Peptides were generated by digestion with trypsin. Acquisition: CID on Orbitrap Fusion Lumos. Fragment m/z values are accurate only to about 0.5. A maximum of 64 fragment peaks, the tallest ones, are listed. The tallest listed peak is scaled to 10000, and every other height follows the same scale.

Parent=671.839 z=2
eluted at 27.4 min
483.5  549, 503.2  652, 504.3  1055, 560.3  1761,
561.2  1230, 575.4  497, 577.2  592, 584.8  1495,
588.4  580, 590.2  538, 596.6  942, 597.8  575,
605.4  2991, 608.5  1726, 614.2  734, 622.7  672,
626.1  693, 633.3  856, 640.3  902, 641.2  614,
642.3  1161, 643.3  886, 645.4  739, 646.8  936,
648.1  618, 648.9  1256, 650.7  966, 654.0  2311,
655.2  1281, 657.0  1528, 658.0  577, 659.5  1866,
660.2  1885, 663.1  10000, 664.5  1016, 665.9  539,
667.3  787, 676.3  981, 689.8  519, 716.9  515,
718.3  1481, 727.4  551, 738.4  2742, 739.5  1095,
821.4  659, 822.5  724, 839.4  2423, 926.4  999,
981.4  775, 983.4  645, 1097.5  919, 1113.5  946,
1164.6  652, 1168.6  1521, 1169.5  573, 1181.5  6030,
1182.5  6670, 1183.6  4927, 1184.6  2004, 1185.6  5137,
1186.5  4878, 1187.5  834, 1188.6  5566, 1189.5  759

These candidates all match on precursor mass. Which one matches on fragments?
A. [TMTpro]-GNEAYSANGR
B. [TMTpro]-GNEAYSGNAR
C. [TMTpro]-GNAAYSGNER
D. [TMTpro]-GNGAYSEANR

B ([TMTpro]-GNEAYSGNAR). The matched b and y ions number 9 for A, 11 for B, 2 for C and 4 for D.

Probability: 0.99
Peak identities:
  504.3 y5
  667.3 y6
  738.4 y7
  981.4 y9
  605.4 b3
  676.3 b4
  839.4 b5
  926.4 b6
  983.4 b7
  1097.5 b8
  1168.6 b9
  588.4 b3-NH3
  659.5 b4-NH3
  821.4 b5-H2O
  577.2 a3
  663.1 p-H2O(2+)
  739.5 y7 iso1
  1169.5 b9 iso1